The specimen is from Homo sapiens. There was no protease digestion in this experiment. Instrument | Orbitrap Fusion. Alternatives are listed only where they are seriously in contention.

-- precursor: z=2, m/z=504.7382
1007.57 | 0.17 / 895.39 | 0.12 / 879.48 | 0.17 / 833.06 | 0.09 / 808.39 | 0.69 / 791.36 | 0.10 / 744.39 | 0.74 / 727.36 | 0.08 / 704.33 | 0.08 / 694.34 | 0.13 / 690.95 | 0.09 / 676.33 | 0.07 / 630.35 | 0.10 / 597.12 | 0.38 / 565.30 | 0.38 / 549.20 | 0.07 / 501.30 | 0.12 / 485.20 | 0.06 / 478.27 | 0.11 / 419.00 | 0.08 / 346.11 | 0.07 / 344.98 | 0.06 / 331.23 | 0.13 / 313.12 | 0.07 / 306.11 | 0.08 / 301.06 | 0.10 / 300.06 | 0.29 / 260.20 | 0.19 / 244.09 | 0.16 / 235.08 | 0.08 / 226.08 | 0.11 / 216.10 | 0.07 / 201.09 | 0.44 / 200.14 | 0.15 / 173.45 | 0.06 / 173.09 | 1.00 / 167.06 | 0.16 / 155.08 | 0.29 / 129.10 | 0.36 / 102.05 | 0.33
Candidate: AENESM[+15.9949]AKI
Confidence: 99%
PTMs: oxidation on M6
Elemental formula: C40H69N11O17S
Monoisotopic mass: 1007.4594 Da
Precursor error: +2.5 ppm
Matched intensity: 65%
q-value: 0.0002
Protein's organism: Homo sapiens
Measured neutral mass: 1007.462 Da
Annotation: 102.05 -> immonium E | 173.09 -> a2 | 200.14 -> internal AK | 201.09 -> b2 | 216.10 -> internal EN-CO | 226.08 -> internal EN-H2O | 235.08 -> internal SM[+15.9949] | 244.09 -> internal EN | 260.20 -> y2 | 306.11 -> internal SM[+15.9949]A | 331.23 -> y3 | 478.27 -> y4 | 501.30 -> y5-CH4SO | 565.30 -> y5 | 630.35 -> y6-CH4SO | 676.33 -> y6-H2O | 694.34 -> y6 | 744.39 -> y7-CH4SO | 791.36 -> y7-NH3 | 808.39 -> y7